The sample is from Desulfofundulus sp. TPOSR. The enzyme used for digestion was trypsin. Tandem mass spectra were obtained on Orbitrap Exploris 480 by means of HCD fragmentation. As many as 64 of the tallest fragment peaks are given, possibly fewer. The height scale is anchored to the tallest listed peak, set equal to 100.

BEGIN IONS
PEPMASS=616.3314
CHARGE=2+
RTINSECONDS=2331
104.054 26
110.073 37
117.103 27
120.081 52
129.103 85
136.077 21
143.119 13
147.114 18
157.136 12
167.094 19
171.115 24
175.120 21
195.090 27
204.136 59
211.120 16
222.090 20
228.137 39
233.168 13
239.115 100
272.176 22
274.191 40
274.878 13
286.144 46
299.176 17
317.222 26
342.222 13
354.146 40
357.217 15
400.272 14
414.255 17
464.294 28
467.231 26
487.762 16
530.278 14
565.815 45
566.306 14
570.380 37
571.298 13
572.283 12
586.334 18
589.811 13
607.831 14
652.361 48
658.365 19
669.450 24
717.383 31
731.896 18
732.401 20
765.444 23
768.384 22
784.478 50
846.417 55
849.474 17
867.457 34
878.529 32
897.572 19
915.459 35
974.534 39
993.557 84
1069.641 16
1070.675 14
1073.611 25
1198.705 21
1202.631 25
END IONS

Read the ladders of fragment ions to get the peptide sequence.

Converting the precursor at m/z 616.3314 (2+) to neutral mass gives 1230.648 Da.

The y series is read from the C-terminus and starts from water plus a proton (19.018):
y1 147.114: +128.096 = K
y2 204.136: +57.022 = G
y3 317.222: +113.086 = L/I
y4 464.294: +147.072 = F
y6 652.361: +188.067 = a gap that may be G + M, or S + T (this step gives no order)
y7 765.444: +113.083 = L/I
y8 878.529: +113.085 = L/I
y9 993.557: +115.028 = D
Final y -> MH+: 238.10 = a gap that may be H + T (this step gives no order)

b ladder (N-terminus first), start = proton (1.007):
b2 239.115: +238.108 = a gap that may be H + T (this step gives no order)
b3 354.146: +115.031 = D
b4 467.231: +113.085 = L/I
b(n) 768.384: +301.153 = a gap, not read here
b(n) 915.459: +147.075 = F
Gap from the last b ion to MH+ - H2O: 298.19 = a gap, not read here

The steps fix [gap 238.108]DLL[gap 188.067]FLGK, where a mass stands for residues that they leave open. L stands for leucine or isoleucine, which have the same mass.

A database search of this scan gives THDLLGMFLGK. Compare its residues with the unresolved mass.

TH accounts for the 238.108 gap (calc. 238.107).
GM accounts for the 188.067 gap (calc. 188.062).
Whole peptide: calculated 1230.643 Da, measured 1230.648.

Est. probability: 99%
Explained peaks:
ion	m/z
immonium M	104.054
immonium H	110.073
immonium F	120.081
y1-H2O+	129.103
y1+	147.114
y2+	204.136
a2+	211.120
b2+	239.115
y3+	317.222
b3+	354.146
y4+	464.294
b4+	467.231
y10++	565.815
precursor-NH3++	607.831
y6+	652.361
y7+	765.444
b7+	768.384
y8+	878.529
b8+	915.459
y9+	993.557